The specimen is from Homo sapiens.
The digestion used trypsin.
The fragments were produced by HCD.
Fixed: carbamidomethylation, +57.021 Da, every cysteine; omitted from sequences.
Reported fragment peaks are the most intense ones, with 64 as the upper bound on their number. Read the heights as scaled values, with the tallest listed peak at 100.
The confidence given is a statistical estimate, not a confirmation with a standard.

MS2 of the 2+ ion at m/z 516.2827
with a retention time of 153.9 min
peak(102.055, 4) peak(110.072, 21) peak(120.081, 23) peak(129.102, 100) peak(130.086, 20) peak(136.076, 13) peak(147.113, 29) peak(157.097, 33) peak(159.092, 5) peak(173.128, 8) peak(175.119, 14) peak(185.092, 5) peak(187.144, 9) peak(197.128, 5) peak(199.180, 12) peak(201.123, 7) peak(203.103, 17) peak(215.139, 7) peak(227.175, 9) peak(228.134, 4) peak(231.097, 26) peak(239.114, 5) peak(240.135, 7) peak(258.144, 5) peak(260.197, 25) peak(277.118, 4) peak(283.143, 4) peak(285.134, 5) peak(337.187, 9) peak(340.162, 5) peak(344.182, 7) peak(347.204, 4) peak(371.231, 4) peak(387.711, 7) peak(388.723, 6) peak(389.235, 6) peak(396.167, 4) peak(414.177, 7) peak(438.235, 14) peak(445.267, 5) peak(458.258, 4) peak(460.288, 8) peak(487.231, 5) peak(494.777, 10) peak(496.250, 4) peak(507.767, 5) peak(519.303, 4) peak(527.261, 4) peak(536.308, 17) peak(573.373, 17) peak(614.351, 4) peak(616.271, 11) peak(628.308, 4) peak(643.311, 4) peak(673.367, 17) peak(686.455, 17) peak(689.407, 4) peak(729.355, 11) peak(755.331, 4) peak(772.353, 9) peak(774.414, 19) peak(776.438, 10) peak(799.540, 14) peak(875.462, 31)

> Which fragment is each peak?
147.113 = y1+ +K | 260.197 = y2+ +L | 389.235 = y3+ +E | 536.308 = y4+ +F | 673.367 = y5+ +H | 337.187 = y5++ | 774.414 = y6+ +T | 387.711 = y6++ | 875.462 = y7+ +T | 438.235 = y7++ | 157.097 = b1+ +[+43.0058]-I | 258.144 = b2+ +T | 496.250 = b4+ +TH | 130.086 = y1-NH3+ | 371.231 = y3-H2O+ | 240.135 = b2-H2O+ | 129.102 = a1+ | 507.767 = p-NH3++ | 185.092 = internal TT-H2O | 203.103 = internal TT | 239.114 = internal TH | 277.118 = internal FE | 285.134 = internal HF | 340.162 = internal TTH | 396.167 = internal HFE-H2O | 414.177 = internal HFE | 487.231 = internal TTHF | 527.261 = internal HFEL | 102.055 = E immonium | 110.072 = H immonium | 120.081 = F immonium

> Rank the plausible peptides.
[+43.0058]-ITTHFELK (99%)

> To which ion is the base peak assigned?
That peak, m/z 129.102, is a1+: the first residue (I), charge 1+, minus CO.

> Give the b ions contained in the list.
b1, b2 and b4.

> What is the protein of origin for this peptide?
GTP:AMP phosphotransferase AK3, mitochondrial (AK3, Q9UIJ7), residues 27 to 34.